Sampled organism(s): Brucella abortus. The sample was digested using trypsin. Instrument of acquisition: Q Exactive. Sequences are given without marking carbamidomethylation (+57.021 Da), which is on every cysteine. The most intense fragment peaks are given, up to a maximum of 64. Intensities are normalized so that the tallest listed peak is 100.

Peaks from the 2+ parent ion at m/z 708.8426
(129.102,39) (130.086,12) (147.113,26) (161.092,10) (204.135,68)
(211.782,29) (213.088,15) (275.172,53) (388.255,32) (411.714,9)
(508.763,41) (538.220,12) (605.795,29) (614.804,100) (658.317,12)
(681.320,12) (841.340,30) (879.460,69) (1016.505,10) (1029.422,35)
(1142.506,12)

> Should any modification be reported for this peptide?
No, none to report.

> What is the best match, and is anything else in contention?
1. TSPDHGTAFDIAGK (confident, 99%)

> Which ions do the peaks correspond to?
147.11 y1, 204.14 y2, 275.17 y3, 388.26 y4, 411.71 y8²⁺, 879.46 y9, 1016.51 y10, 508.76 y10²⁺, 614.80 y12²⁺, 658.32 y13²⁺, 538.22 b5, 1029.42 b10, 1142.51 b11, 129.10 y1-H2O, 130.09 y1-NH3, 605.80 y12-H2O²⁺, 161.09 a2, 213.09 internal PD

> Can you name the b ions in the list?
b5, b10 and b11.

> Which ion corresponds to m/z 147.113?
The signal at m/z 147.113 is annotated y1: the last residue (K), charge 1+.